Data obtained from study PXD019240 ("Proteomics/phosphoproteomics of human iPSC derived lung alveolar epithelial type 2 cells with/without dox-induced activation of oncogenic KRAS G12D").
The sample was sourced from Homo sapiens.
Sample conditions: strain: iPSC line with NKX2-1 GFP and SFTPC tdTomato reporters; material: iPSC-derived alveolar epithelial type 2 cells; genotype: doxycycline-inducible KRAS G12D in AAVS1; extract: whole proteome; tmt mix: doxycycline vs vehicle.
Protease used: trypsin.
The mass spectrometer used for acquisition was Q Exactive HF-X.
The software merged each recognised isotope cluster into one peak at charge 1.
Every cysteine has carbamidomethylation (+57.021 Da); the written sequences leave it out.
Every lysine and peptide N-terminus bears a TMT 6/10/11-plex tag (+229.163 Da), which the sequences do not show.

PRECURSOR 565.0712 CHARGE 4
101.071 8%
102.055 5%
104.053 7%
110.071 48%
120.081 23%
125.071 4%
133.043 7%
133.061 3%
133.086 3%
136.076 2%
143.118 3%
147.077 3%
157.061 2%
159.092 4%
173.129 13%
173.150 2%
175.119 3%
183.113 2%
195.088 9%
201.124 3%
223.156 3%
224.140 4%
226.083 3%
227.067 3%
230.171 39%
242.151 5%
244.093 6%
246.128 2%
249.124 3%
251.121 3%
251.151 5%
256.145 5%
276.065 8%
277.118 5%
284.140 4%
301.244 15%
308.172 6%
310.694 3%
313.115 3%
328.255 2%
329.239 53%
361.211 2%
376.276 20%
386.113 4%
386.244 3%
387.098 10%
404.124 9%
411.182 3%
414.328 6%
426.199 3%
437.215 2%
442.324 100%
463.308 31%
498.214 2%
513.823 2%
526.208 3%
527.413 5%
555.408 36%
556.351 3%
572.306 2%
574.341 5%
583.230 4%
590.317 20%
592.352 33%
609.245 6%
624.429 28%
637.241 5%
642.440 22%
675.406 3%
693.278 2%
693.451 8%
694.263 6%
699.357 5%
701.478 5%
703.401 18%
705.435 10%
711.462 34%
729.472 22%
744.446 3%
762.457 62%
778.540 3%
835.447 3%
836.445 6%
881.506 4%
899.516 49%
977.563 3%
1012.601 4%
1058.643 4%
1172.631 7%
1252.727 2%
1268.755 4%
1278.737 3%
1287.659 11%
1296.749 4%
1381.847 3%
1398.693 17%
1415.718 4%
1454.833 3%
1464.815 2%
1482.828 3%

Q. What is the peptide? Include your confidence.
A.
1. VLISSLQDCLHGIESK (confidence 99%)

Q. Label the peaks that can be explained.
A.
ion	m/z
imm. Q	101.071
imm. E	102.055
imm. H	110.071
imm. C(cam)	133.043
int(IS-CO)	173.129
int(IS-H2O)	183.113
int(HG)	195.088
int(IS)	201.124
y2-H2O^2	223.156
whole tag	230.171
int(LQ)	242.151
int(QD)	244.093
int(LH)	251.151
int(DC)	276.065
a1	301.244
int(LHG)	308.172
b1	329.239
y1	376.276
int(QDC)	404.124
int(CLH)	411.182
a2	414.328
int(HGIE)	437.215
b2	442.324
y2	463.308
int(DCLH)	526.208
a3	527.413
b3	555.408
y3-H2O	574.341
y3	592.352
b4-H2O	624.429
b4	642.440
y10-H2O^2	699.357
a5	701.478
y4	705.435
b5-H2O	711.462
b5	729.472
y5-H2O	744.446
y5	762.457
y6-H2O	881.506
y6	899.516
y7	1012.601
y8	1172.631
y9	1287.659
y10-NH3	1398.693
y10	1415.718

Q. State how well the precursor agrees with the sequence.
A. theoretical_mz=565.0711; error=+0.2 ppm.

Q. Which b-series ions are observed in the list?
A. b1, b2, b3, b4 and b5.